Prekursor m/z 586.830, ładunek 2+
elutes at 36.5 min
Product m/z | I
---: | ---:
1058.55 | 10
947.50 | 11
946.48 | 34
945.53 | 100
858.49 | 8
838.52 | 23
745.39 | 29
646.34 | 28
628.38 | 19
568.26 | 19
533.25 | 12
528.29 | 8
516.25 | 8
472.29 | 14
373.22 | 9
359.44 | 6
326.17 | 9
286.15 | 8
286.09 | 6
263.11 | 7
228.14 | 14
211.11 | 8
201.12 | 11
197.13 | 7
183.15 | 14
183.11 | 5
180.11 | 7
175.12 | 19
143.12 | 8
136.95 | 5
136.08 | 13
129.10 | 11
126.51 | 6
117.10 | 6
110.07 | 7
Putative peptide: VQSLVLC(+57.02)PTR (99%)
PTMs: carbamidomethylation on C7
Calculated mass: 1171.6383 Da
Share of listed intensity explained: 48%
Bond coverage: 7 of 9
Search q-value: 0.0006
Observed mass: 1171.645 Da
Stretches of unproven order: V1-Q2, P8-T9
Explained peaks:
mz,ion
175.12,y1 +R
373.22,y3 +PT
533.25,y4 +C(+57.02)
646.34,y5 +L
745.39,y6 +V
858.49,y7 +L
945.53,y8 +S
228.14,b2 +VQ
528.29,y9-H2O^2+
211.11,b2-NH3
201.12,int. SL

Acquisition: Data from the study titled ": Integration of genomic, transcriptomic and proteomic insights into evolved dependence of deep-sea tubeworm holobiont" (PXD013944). Trophosome proteins extracted, separated by SDS-PAGE, in-gel trypsin digested; LC-MS/MS on LTQ Orbitrap; Mascot search against host and symbiont databases, emPAI quantitation. The sample was digested using trypsin. Measured on LTQ Orbitrap.